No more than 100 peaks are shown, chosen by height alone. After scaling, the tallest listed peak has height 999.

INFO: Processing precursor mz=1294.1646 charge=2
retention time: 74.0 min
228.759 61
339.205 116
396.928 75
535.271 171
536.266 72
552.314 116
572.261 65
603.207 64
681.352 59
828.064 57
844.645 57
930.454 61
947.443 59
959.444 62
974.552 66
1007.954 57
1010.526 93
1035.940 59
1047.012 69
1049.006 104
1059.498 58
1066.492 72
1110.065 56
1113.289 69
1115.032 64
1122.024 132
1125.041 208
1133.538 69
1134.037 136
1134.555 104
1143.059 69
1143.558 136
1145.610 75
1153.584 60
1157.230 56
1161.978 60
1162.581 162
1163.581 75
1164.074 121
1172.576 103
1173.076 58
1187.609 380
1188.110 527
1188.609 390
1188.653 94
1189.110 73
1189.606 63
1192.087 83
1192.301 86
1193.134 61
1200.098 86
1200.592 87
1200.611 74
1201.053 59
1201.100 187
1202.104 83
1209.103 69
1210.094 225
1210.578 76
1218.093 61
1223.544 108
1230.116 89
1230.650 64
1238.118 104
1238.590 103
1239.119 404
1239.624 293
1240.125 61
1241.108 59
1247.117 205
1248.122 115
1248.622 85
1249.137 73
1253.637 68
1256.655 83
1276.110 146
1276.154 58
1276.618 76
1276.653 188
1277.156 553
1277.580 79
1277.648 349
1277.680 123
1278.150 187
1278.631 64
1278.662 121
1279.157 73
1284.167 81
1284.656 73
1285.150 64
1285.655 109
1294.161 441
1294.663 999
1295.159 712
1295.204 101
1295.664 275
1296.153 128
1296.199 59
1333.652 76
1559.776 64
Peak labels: 535.27: y5, 552.31: b5, 681.35: b6, 974.55: y9, 1010.53: b9-H2O, 1143.56: b10, 1145.61: y11, 1187.61: y22^2+, 1188.11: y22^2+ iso1, 1188.61: y22^2+ iso2, 1189.11: y22^2+ iso3, 1256.66: b11, 1294.16: prec^2+, 1294.66: prec^2+ iso1, 1295.16: prec^2+ iso2, 1295.66: prec^2+ iso3, 1559.78: y15
Proposed peptide: (+57.02)-GVPQIEVTFDIDANGILNVTATDK
Chance of being right: 40%
Runners-up: something unlisted (confidence 60%)

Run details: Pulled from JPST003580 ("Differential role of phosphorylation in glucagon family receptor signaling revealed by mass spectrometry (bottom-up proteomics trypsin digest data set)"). Taxon: Homo sapiens. FreeStyle 293-F lysates; anti-FLAG (or streptavidin) enrichment on AssayMap Bravo; reduction, alkylation, trypsin/Lys-C digest; nanoElute C18 80 min gradient on timsTOF Pro, DDA-PASEF and DIA-PASEF; Mascot search and Skyline quantification. Conditions of this sample: strain: FreeStyle 293-F; material: cells; treatment: biotinylated GCGR agonist; dose: 1 µM; time: 10 min. The peptides come from proteins digested with trypsin.